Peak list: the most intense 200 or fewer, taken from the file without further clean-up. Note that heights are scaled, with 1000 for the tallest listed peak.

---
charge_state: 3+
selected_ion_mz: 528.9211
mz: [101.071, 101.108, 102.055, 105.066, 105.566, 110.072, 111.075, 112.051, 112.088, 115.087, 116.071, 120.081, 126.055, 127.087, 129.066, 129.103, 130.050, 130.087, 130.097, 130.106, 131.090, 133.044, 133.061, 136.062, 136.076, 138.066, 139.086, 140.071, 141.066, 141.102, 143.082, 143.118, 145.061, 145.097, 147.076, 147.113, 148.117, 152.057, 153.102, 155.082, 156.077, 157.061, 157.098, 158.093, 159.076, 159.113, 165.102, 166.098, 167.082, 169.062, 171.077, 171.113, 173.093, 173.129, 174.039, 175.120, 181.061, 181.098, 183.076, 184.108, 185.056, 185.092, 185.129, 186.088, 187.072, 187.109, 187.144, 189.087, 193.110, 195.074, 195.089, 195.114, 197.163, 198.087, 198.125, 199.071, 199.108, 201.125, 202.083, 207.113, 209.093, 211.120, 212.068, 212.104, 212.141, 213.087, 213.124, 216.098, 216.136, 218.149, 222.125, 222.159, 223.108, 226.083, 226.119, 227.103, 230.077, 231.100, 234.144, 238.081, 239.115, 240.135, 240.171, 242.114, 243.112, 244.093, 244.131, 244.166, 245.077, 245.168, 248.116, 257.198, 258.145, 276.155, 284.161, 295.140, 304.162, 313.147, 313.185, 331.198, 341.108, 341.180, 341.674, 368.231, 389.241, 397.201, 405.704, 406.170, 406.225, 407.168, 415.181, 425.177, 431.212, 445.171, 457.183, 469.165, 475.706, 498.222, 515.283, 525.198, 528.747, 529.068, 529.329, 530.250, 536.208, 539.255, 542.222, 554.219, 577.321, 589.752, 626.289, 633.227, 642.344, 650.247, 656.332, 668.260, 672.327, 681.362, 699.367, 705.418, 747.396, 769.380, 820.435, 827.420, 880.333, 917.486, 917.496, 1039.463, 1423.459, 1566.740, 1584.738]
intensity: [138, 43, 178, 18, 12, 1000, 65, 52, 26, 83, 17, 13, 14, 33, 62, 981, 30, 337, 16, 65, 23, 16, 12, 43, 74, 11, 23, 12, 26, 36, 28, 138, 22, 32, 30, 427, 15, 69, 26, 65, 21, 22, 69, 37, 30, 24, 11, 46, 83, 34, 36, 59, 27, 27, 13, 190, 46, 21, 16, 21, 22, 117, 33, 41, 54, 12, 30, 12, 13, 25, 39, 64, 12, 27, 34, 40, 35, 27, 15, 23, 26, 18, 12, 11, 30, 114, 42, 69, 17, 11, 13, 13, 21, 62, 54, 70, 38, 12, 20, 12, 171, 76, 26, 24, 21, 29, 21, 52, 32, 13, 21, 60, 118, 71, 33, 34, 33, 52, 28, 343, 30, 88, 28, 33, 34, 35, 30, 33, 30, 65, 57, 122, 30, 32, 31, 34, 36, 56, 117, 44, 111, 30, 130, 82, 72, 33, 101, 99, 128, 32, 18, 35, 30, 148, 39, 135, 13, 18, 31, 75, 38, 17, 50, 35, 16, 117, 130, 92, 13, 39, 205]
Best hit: HTADENPDKSTLEK
Match confidence: confident
Mods: none
Chemical formula: C65H105N19O27
Calculated mass: 1583.7427 Da
Intensity explained: 43%
Backbone bonds with an ion: 10 of 13
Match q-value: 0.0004
Species: Homo sapiens
Observed mass: 1583.741 Da
Marked peaks: 101.108 imm K, 102.055 imm E, 110.072 imm H, 111.075 imm H 13C, 129.103 y1-H2O, 130.087 y1-NH3, 131.090 y1-NH3 13C, 147.113 y1, 148.117 y1 13C, 211.120 a2, 239.115 b2, 258.145 y2-H2O, 276.155 y2, 341.180 internal PDK, 389.241 y3, 407.168 b4-H2O, 425.177 b4, 431.212 internal STLE, 536.208 b5-H2O, 554.219 b5, 577.321 y5, 589.752 b11-H2O++, 642.344 internal PDKSTL, 650.247 b6-H2O, 668.260 b6, 705.418 y6, 820.435 y7, 880.333 b8, 917.496 y8

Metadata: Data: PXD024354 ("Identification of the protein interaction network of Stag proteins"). Source organism: Homo sapiens. Experimental condition: strain: HCT116 RAD21-mAID-mClover OsTIR1; material: chromatin-bound protein immunoprecipitate. The digesting enzyme was trypsin. Measured on Q Exactive. The software merged each recognised isotope cluster into one peak at charge 1.